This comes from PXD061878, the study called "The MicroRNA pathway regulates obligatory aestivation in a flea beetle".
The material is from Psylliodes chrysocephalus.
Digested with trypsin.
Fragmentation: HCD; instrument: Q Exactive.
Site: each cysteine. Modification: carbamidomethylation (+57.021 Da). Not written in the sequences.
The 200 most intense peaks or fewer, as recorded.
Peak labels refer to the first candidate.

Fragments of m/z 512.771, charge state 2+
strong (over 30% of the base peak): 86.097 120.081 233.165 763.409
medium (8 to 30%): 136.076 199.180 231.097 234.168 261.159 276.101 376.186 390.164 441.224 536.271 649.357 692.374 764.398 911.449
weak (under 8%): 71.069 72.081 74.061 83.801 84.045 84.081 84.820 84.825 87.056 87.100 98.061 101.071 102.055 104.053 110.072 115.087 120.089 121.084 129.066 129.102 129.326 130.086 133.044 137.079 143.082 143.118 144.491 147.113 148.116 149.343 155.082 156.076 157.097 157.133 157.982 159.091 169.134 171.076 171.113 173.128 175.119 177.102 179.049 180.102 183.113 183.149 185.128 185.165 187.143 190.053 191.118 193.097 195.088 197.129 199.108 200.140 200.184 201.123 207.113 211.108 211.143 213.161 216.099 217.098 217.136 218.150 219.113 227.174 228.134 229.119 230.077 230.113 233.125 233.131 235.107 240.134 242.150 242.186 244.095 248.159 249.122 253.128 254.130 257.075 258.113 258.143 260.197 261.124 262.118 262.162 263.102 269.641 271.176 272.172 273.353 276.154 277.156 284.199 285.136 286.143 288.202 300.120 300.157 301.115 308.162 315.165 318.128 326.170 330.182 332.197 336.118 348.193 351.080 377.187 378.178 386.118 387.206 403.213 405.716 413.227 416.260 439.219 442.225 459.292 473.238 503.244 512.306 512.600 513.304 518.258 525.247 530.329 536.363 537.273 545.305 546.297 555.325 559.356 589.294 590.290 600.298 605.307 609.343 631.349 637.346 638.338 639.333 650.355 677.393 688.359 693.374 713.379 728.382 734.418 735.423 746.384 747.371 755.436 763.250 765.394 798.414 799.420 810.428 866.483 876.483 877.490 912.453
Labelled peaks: 86.097 imm L/I | 233.165 a2 | 120.081 imm F | 261.159 b2 | 536.271 y4 | 136.076 imm Y | 234.168 a2+i | 649.357 y5 | 376.186 b3 | 390.164 int(PYE) | 911.449 y7 | 129.102 y1-H2O | 147.113 y1 | 537.273 y4+i | 276.154 y2 | 121.084 imm F+i | 201.123 int(DL-CO) | 87.100 imm L/I+i | 258.143 y2-H2O | 912.453 y7+i | 130.086 y1-NH3 | 261.124 int(PY) | 84.081 imm K-NH3 | 262.162 b2+i | 650.355 y5+i | 84.045 imm E-H2O | 326.170 int(DLP) | 102.055 imm E | 377.187 b3+i | 439.219 y3 | 183.149 int(LP-CO) | 229.119 int(DL) | 518.258 y4-H2O | 263.102 int(FD) | 348.193 a3 | 277.156 y2+i | 211.143 int(LP) | 631.349 y5-H2O | 235.107 int(FD-CO) | 137.079 imm Y+i | 473.238 int(FDLP) | 148.116 y1+i
Best match: LFDLPYEK
Match confidence: secure, 99%
Formula: C50H73N9O14
Bond coverage: 7 of 7
Protein's organism: Psylliodes chrysocephalus
Neutral mass: 1023.527 Da
Order not shown by the fragments: none